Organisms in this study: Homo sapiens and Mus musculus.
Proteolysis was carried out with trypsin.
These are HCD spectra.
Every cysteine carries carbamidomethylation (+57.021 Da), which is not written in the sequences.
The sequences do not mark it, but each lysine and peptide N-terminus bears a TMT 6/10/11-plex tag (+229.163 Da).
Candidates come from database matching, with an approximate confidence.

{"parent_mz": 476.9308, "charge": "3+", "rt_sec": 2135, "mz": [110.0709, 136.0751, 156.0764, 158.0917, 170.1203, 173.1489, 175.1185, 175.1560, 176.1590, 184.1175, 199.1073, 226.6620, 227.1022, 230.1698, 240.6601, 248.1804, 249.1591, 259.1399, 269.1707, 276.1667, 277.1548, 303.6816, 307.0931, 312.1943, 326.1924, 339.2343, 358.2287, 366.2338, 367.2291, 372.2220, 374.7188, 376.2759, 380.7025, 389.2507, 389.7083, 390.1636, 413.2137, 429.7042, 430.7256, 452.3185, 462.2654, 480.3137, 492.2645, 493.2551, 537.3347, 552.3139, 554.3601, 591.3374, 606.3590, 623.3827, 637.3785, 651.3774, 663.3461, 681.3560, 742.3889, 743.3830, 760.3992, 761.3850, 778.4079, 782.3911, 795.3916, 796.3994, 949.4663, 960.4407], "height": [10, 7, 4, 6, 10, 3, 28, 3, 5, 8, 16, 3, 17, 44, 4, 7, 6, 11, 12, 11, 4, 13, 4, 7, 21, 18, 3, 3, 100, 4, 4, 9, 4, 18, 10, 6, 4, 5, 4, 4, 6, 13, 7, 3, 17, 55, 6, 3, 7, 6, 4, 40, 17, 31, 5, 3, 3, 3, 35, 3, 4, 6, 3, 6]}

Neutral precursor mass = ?
1427.771 Da. Working: subtract the proton mass 1.00728 from the m/z, then multiply by 3.

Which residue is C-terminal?
R = arginine.

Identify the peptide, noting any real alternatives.
HIGNPEYLTR (0.99)

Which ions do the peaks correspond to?
- 175.1185: y1
- 276.1667: y2
- 389.2507: y3
- 552.3139: y4
- 681.3560: y5
- 778.4079: y6
- 389.7083: y6++
- 949.4663: y8
- 367.2291: b1
- 184.1175: b1++
- 480.3137: b2
- 240.6601: b2++
- 537.3347: b3
- 269.1707: b3++
- 651.3774: b4
- 326.1924: b4++
- 374.7188: b5++
- 158.0917: y1-NH3
- 259.1399: y2-NH3
- 372.2220: y3-NH3
- 663.3461: y5-H2O
- 760.3992: y6-H2O
- 761.3850: y6-NH3
- 380.7025: y6-H2O++
- 430.7256: b6-NH3++
- 339.2343: a1
- 452.3185: a2
- 623.3827: a4
- 199.1073: internal PE-CO
- 227.1022: internal PE
- 249.1591: internal YL-CO
- 277.1548: internal YL
- 390.1636: internal PEY
- 110.0709: imm. H
- 136.0751: imm. Y
- 230.1698: intact tag

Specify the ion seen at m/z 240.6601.
Assignment for m/z 240.6601: b2++, i.e. the first 2 residues (HI), charge 2+.

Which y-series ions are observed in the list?
y1, y2, y3, y4, y5, y6 and y8.

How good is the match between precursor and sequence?
That is an error of -1.3 ppm, since the calculated m/z is 476.9314.

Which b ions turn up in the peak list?
b1, b2, b3, b4 and b5.